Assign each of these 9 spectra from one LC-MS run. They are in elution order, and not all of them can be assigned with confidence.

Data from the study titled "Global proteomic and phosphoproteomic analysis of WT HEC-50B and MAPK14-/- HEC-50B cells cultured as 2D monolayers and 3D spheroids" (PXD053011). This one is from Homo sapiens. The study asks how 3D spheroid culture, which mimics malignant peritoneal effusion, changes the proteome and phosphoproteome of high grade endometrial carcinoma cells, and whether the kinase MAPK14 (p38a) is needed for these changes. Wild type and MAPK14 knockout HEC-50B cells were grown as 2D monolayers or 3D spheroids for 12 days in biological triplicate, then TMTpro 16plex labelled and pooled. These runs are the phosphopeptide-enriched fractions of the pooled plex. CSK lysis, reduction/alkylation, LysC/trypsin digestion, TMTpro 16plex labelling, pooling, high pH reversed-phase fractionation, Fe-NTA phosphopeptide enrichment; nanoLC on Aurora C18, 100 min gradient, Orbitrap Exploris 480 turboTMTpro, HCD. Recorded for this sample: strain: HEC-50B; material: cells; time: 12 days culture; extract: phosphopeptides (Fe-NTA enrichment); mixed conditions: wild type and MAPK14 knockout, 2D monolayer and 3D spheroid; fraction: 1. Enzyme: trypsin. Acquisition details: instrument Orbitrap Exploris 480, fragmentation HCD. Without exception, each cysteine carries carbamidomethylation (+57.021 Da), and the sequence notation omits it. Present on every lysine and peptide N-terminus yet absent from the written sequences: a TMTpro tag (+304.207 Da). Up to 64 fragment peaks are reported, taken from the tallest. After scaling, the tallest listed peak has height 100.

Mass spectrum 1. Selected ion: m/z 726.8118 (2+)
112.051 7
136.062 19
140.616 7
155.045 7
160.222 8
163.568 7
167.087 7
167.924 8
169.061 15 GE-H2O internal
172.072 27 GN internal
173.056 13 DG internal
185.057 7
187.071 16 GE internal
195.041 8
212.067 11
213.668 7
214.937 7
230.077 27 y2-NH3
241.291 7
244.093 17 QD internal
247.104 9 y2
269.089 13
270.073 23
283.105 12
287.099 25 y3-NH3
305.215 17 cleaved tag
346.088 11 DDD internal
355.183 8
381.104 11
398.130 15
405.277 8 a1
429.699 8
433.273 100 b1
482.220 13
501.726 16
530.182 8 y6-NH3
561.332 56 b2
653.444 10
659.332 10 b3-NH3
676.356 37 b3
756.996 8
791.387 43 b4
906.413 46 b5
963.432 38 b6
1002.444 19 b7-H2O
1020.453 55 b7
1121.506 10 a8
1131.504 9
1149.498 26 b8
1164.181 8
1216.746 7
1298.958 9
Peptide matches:
#1 QQDDDGGEGNN - 99%
Backbone bonds with an ion: 9 of 10 | Precursor neutral mass: 1451.609 Da

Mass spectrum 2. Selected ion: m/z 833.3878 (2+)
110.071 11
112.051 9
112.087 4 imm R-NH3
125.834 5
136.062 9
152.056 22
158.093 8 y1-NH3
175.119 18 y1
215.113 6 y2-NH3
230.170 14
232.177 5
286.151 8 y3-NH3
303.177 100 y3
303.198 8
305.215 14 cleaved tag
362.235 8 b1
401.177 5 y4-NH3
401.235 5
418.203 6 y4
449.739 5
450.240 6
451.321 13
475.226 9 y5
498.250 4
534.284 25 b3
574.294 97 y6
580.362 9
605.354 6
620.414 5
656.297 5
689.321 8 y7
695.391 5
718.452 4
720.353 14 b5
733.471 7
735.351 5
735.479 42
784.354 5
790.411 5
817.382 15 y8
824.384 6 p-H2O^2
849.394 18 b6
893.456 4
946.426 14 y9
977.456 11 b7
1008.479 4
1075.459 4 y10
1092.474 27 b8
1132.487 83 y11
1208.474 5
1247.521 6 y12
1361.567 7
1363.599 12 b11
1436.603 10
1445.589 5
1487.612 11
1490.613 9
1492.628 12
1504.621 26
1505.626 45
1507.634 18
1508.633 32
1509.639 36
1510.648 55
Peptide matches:
#1 GGDGEEQDVGDAGR - 99%
Backbone bonds with an ion: 12 of 13 | Precursor neutral mass: 1664.761 Da

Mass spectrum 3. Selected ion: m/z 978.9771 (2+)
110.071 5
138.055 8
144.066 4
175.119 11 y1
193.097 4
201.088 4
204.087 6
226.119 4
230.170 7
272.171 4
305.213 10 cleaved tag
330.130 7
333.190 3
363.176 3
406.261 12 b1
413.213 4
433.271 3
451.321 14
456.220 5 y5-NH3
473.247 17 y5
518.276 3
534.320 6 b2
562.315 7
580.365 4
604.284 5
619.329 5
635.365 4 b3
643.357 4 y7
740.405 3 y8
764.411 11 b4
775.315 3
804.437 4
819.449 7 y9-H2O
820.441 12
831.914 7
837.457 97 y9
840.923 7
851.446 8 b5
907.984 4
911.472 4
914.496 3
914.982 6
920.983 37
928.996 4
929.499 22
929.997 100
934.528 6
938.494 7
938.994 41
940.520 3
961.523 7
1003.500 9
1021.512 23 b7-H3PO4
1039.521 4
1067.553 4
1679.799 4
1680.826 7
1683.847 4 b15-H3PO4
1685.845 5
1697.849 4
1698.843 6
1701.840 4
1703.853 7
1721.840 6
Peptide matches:
#1 TQTESS[Phospho]TPPGIPGGSR via the M+1 peak - 80%
#2 TQTESST[Phospho]PPGIPGGSR via the M+1 peak - 15%
The fragments leave the site open.
Precursor neutral mass: 1955.940 Da (M+1 peak)

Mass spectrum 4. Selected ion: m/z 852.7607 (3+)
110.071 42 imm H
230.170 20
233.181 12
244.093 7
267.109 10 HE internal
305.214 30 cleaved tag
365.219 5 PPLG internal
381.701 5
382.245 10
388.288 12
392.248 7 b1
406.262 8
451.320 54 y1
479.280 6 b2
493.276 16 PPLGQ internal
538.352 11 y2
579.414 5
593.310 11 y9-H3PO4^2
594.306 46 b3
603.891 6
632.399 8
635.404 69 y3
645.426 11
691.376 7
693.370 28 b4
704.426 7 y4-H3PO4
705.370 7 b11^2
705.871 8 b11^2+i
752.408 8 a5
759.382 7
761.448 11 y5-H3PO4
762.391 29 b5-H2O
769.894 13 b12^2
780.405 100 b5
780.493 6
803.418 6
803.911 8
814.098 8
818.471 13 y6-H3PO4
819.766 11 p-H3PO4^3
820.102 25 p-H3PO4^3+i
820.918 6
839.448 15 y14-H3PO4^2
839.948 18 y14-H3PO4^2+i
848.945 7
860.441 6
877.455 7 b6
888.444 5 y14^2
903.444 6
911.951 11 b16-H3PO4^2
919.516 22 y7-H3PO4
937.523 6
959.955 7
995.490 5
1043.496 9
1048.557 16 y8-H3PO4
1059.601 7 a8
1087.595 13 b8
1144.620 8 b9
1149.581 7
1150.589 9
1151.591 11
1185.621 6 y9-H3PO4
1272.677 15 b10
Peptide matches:
#1 SSDVSPPLGQHETGGS[Phospho]PSK via the M+1 peak - 99%
Backbone bonds with an ion: 14 of 18 | Precursor neutral mass: 2555.260 Da (M+1 peak)

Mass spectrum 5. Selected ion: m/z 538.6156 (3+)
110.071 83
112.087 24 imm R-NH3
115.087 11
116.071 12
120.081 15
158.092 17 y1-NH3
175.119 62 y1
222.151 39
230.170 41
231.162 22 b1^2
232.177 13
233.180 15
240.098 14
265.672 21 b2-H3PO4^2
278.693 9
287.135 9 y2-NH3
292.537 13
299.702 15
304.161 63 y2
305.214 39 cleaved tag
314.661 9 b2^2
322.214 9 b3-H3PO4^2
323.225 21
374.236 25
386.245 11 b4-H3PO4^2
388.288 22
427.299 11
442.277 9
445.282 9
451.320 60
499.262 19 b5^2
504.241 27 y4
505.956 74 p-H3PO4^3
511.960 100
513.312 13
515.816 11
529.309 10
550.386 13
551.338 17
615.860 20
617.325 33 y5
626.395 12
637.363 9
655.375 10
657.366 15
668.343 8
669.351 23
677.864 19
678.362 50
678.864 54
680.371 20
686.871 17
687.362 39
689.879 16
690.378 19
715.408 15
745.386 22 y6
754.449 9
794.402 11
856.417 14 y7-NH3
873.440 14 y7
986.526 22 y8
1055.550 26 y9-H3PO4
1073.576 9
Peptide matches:
#1 RS[Phospho]LQQLAEER - 99%
Backbone bonds with an ion: 8 of 9 | Precursor neutral mass: 1612.825 Da

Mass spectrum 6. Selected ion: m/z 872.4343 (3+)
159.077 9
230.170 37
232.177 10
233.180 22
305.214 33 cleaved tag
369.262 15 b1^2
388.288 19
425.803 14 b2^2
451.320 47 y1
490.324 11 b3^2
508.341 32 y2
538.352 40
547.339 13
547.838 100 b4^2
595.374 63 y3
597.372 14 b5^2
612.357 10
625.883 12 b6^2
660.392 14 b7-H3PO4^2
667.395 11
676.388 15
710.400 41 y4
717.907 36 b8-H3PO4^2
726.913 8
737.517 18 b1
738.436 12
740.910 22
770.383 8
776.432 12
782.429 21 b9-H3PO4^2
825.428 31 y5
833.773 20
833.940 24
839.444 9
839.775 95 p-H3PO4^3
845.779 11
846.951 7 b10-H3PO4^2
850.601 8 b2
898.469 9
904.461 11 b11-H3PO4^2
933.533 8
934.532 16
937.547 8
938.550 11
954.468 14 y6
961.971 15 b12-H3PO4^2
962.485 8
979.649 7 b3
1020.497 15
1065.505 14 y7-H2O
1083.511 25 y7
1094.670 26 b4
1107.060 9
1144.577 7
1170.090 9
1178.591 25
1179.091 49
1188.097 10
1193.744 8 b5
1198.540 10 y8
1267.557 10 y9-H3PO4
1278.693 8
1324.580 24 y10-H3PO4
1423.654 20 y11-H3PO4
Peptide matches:
#1 KIEDVGS[Phospho]DEEDDSGK - 99%
Backbone bonds with an ion: 14 of 14 | Precursor neutral mass: 2614.281 Da

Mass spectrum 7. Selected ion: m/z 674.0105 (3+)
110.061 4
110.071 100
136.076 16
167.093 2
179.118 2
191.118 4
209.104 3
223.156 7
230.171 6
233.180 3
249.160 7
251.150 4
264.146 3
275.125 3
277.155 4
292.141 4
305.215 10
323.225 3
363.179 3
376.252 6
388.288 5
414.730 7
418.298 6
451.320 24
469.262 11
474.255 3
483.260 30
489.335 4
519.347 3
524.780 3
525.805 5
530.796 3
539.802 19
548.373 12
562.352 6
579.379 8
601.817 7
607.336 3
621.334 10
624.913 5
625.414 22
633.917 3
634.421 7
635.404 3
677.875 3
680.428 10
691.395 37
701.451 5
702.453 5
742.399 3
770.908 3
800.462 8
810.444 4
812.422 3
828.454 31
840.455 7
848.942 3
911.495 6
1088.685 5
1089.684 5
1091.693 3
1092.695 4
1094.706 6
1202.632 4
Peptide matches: no peptide assigned
Precursor neutral mass: 2019.010 Da

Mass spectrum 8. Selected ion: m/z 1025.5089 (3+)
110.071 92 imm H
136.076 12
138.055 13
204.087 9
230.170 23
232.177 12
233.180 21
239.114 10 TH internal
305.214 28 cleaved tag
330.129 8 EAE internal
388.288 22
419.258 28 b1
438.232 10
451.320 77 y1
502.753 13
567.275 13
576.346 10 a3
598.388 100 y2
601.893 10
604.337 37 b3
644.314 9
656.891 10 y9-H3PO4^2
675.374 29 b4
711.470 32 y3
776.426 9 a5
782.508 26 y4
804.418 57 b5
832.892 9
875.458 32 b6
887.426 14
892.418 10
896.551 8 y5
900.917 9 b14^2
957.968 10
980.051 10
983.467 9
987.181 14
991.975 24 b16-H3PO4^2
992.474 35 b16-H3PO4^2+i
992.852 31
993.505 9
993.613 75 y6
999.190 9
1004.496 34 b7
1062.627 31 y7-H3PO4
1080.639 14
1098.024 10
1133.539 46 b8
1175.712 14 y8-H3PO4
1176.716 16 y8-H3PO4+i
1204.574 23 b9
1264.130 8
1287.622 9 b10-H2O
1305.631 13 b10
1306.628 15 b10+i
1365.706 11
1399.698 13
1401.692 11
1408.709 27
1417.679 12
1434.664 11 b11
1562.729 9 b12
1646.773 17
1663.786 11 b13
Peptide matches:
#1 NGQAEAEEATEQTHIS[Phospho]PNAIFK via the M+1 peak - 99%
Backbone bonds with an ion: 19 of 21 | Precursor neutral mass: 3073.505 Da (M+1 peak)

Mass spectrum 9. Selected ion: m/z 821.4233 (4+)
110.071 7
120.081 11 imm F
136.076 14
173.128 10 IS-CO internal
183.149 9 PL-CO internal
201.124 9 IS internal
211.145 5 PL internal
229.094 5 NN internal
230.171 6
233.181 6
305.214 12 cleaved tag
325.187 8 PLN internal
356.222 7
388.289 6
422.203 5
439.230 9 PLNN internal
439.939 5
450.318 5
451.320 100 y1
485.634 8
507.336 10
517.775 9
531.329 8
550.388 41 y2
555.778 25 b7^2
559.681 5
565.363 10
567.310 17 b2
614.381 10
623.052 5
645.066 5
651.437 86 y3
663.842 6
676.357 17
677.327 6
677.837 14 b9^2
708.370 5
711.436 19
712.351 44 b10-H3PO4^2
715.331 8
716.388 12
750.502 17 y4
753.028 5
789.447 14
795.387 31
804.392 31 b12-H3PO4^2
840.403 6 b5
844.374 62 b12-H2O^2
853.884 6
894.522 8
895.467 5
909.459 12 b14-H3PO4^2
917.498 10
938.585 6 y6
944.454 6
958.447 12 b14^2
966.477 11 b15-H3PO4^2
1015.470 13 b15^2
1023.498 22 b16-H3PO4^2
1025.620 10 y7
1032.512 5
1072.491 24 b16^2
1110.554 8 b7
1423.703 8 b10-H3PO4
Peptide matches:
#1 FDGSENRPFS[Phospho]PSPLNNISSTVTVK via the M+1 peak - 95%
Backbone bonds with an ion: 13 of 23 | Precursor neutral mass: 3281.664 Da (M+1 peak)